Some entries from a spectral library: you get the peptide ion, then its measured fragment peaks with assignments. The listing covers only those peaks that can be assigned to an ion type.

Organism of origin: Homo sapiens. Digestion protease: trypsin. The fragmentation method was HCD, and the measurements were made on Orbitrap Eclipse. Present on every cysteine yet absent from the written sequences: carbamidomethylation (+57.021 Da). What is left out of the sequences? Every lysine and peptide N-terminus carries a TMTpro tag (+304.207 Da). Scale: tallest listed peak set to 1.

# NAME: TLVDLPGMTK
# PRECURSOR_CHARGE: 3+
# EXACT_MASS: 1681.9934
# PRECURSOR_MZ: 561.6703
m/e, I, ion
155.081, 0.189, PG internal
305.213, 0.156, whole tag
406.260, 0.118, b1
419.243, 0.165, y5++
451.318, 0.479, y1
519.344, 0.212, b2
552.365, 0.379, y2
618.412, 0.100, b3
683.405, 0.108, y3
733.438, 1.000, b4
740.426, 0.334, y4
818.527, 0.059, a5
837.478, 0.152, y5
846.521, 0.281, b5
Reliability: 99%